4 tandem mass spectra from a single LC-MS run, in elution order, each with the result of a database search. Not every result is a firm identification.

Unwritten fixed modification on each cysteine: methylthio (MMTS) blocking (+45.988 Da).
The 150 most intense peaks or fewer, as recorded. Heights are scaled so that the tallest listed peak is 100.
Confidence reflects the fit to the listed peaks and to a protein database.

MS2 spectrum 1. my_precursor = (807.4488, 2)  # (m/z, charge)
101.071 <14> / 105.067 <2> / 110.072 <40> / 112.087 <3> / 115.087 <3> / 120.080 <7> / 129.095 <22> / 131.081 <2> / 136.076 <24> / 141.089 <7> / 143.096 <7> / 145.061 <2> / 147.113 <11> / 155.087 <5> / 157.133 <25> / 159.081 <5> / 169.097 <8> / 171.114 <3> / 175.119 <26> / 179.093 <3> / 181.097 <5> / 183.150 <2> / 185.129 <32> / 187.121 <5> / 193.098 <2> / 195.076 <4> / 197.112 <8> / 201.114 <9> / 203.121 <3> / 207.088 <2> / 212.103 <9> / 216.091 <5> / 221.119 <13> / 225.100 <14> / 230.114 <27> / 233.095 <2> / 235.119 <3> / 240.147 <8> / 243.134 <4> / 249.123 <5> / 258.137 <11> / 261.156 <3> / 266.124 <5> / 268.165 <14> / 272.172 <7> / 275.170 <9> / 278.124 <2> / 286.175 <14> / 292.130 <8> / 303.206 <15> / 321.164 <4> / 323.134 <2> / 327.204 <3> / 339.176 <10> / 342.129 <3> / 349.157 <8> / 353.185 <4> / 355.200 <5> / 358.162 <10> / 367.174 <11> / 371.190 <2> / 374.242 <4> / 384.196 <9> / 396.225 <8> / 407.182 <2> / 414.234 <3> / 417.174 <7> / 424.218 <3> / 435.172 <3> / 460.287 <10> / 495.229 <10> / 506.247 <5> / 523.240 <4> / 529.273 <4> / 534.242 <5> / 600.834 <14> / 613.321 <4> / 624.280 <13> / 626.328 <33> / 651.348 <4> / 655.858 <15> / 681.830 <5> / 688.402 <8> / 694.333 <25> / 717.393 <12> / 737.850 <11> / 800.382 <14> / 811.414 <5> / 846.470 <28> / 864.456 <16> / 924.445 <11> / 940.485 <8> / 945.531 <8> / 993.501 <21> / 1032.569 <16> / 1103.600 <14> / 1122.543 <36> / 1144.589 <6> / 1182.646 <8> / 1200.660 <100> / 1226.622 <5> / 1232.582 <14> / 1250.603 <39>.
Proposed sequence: unassigned

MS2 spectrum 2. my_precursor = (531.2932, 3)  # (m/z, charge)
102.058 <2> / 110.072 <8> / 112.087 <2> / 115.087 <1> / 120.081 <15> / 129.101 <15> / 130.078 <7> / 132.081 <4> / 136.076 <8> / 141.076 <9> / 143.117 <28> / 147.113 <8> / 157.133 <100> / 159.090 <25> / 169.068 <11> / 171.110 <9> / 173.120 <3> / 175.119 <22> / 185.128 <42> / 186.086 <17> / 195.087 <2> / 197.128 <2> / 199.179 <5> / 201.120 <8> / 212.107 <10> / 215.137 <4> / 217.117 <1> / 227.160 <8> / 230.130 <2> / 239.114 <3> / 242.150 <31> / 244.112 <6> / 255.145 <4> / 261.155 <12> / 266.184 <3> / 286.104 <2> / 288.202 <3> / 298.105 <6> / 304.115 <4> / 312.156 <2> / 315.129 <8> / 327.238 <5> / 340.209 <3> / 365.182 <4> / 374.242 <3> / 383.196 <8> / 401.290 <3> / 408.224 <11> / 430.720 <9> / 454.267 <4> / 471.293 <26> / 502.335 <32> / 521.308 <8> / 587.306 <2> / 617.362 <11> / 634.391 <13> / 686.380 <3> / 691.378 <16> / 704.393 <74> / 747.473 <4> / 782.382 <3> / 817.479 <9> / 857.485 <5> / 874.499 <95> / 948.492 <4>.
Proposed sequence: KKPPQFMVDLFNK
Estimated confidence: likely
Fragment matches:
120.081: Imm-F
129.101: b2++
147.113: y1
261.155: y2
408.224: y3
521.308: y4

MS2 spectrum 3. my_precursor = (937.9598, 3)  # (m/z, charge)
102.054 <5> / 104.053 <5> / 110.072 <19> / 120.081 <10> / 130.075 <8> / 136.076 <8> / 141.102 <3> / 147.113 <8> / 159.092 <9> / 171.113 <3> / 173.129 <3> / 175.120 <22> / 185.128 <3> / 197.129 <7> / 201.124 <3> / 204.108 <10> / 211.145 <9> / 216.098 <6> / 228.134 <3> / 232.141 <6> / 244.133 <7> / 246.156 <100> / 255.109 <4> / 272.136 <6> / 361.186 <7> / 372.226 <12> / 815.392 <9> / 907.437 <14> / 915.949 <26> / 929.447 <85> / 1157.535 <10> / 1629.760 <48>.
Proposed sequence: unknown

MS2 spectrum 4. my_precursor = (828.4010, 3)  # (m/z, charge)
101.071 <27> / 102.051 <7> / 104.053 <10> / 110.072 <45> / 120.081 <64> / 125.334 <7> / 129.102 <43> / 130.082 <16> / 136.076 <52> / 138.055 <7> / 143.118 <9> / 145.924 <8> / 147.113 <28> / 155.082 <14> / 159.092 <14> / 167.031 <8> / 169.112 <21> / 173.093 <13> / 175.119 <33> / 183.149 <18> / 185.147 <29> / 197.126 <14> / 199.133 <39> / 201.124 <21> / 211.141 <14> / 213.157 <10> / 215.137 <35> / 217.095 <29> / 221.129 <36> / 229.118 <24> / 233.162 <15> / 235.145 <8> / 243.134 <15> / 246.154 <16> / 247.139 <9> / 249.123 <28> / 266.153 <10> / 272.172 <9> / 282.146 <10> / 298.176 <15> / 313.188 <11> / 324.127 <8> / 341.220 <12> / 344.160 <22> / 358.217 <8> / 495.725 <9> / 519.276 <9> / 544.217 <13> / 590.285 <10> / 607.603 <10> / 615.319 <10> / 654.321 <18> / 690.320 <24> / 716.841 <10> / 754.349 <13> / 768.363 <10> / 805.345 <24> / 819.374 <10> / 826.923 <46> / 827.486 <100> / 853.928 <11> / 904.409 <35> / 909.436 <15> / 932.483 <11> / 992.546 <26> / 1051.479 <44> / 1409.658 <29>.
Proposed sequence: no peptide assigned

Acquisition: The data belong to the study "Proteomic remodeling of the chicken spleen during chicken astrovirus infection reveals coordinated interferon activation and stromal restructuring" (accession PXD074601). Sample species: Gallus gallus. The study asks how chicken astrovirus infection, linked to white chick syndrome, changes the spleen proteome. Twenty-one-day-old specific-pathogen-free White Leghorn chickens were orally infected with the virus or given PBS, and spleens taken 4 days later were compared by label-free quantitative proteomics and integrated with earlier RNA-seq data. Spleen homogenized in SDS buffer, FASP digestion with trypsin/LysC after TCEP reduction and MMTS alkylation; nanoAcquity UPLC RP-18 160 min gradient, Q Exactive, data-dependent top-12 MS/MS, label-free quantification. Sample conditions: strain: specific-pathogen-free White Leghorn; material: spleen; time: 4 days post-infection. The sample was digested using trypsin. Instrument for these spectra: Q Exactive.